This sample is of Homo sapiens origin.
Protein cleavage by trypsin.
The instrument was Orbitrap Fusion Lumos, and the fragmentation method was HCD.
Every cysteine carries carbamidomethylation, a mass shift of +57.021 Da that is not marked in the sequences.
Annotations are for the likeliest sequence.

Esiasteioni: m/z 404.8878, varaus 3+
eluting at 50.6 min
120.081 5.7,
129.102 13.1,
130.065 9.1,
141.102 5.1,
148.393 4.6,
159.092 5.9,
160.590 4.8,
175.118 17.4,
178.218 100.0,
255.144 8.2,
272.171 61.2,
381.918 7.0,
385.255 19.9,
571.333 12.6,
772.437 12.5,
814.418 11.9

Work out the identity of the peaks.
175.118 -> y1 +R | 272.171 -> y2 +P | 385.255 -> y3 +L | 571.333 -> y4 +W | 814.418 -> y6 +EN | 255.144 -> y2-NH3 | 129.102 -> a2 | 159.092 -> imm(W)

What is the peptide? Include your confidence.
VGK(gg)ENWLPR - confident

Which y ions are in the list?
y1, y2, y3, y4 and y6.